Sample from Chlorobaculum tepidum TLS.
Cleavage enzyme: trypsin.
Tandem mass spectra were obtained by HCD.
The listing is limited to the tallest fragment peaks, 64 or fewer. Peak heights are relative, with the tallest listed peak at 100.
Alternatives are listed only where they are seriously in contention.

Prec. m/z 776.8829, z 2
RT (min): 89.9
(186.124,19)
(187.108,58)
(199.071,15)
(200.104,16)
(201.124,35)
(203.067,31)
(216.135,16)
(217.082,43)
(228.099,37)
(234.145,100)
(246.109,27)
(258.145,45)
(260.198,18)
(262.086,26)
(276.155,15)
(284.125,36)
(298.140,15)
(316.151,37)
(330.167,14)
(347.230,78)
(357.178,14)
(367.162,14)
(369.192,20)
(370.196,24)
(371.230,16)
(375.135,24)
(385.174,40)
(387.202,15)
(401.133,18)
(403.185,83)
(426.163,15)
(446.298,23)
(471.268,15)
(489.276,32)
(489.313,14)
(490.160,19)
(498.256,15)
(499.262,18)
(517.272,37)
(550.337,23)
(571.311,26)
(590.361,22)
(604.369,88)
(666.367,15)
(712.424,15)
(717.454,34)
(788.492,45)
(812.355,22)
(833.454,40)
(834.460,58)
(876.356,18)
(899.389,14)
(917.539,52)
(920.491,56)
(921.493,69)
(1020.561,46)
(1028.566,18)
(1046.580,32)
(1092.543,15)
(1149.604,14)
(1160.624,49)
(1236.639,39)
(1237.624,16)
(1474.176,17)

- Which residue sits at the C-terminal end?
  It is lysine (K).

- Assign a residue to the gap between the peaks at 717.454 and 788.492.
  That is a gap of 71.038, so it matches alanine (A) (residue mass 71.037).

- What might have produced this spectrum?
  {"SGTM[Oxidation]NEEAISAVISK": 0.99}

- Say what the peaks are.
  216.135 [y2-H2O]; 228.099 [b3-H2O]; 234.145 [y2]; 246.109 [b3]; 258.145 [int(SAV)]; 347.230 [y3]; 371.230 [int(ISAV)]; 375.135 [b4-H2O]; 446.298 [y4]; 490.160 [b5-NH3]; 604.369 [y6]; 717.454 [y7]; 788.492 [y8]; 917.539 [y9]; 1028.566 [y10-H2O]; 1046.580 [y10]; 1160.624 [y11]
Apparently also in the isolation window: SDLSEVSPADFAGKK [z=2] - 203.067 [b2]; 316.151 [b3]; 403.185 [b4]; 550.337 [y5]; 833.454 [y8]; 920.491 [y9]